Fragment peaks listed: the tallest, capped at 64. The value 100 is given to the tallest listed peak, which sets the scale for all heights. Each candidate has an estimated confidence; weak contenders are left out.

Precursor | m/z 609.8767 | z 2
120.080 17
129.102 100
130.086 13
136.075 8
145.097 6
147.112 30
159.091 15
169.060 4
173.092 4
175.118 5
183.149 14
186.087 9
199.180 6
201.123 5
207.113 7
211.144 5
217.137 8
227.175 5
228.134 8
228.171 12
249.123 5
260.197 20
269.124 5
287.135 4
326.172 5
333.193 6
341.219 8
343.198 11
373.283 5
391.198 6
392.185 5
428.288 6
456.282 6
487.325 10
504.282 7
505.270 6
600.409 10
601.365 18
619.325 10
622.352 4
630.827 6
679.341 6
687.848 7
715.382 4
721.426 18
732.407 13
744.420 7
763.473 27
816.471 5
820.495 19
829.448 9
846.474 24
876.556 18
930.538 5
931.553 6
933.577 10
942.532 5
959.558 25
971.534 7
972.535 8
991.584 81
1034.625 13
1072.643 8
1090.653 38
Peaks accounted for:
m/z 147.112: y1+
m/z 260.197: y2+
m/z 373.283: y3+
m/z 487.325: y4+
m/z 600.409: y5+
m/z 763.473: y6+
m/z 876.556: y7+
m/z 991.584: y8+
m/z 1090.653: y9+
m/z 228.171: b2+
m/z 343.198: b3+
m/z 456.282: b4+
m/z 846.474: b7+
m/z 959.558: b8+
m/z 1072.643: b9+
m/z 129.102: y1-H2O+
m/z 130.086: y1-NH3+
m/z 211.144: b2-NH3+
m/z 326.172: b3-NH3+
m/z 829.448: b7-NH3+
m/z 942.532: b8-NH3+
m/z 428.288: a4+
m/z 931.553: a8+
m/z 601.365: prec-NH3++
m/z 199.180: int. IL-CO
m/z 227.175: int. IL
m/z 228.134: int. LN
m/z 341.219: int. LNI
m/z 391.198: int. YLN
m/z 392.185: int. DIY
m/z 504.282: int. IYLN
m/z 505.270: int. DIYL
m/z 136.075: imm. Y
Suggested sequence: KVDIYLNILK (0.99)
Monoisotopic mass: 1217.7384 Da
Protein match: Prolactin-2C5 (Prl2c5, Q9JLV9)
Location: 204-213
Observed mass: 1217.739 Da
Order not fixed by the main ion series: none
Likely co-fragmented peptide: GQTLVVQFTVK (2+), giving b2+ 186.087, b3+ 287.135, y5+ 622.352, y6+ 721.426, y7+ 820.495, y8+ 933.577, y9+ 1034.625

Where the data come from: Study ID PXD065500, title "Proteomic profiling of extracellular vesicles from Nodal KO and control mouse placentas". This one is from Mus musculus. Experimental condition: material: placental extracellular vesicles; time: embryonic day 10.5; extract: size exclusion chromatography EVs, gel band. Proteins were cut into peptides with trypsin. MS used: Orbitrap Fusion.